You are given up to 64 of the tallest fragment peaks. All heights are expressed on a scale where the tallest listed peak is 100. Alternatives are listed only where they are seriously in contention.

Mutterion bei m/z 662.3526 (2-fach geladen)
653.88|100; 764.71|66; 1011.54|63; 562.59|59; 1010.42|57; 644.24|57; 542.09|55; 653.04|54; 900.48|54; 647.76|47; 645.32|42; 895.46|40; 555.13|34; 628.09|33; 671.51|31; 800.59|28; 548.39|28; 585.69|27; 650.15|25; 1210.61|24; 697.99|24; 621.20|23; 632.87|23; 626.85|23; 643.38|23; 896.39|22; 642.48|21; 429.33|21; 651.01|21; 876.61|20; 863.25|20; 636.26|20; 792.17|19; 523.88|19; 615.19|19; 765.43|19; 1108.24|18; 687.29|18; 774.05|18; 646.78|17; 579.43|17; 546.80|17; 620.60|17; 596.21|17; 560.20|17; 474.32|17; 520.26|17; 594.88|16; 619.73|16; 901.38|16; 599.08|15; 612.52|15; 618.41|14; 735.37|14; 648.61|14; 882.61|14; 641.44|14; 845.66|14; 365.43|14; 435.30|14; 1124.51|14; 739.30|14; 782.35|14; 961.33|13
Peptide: LSLDMTDLFIR 99%
PTMs: none; Molecular formula: C59H98N14O18S; Calculated mass: 1322.6904 Da; Precursor mass error: +0.2 ppm; Cleavages seen: 7 of 10; Protein match: Uncharacterized protein (KP509_06G070900, A0A8T2UHJ9); Position in protein: 110-120; Measured neutral mass: 1322.691 Da; Order taken from the database: T6-D7, F9-R11
Ions assigned: 435.30 y3 | 548.39 y4 | 895.46 y7 | 1010.42 y8 | 562.59 y9^2 | 1210.61 y10 | 429.33 b4 | 560.20 b5 | 643.38 b6-18 | 653.04 parent-18^2 | 896.39 y7 iso1

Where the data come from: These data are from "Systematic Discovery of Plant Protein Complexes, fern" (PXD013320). The sample under study is from Ceratopteris richardii. Conditions of this sample: run type: fraction series; material: frond extract; extract: native extract, size exclusion chromatography. Proteolysis was carried out with trypsin. MS/MS acquired on Orbitrap Fusion. Fragment m/z values are accurate only to about 0.5.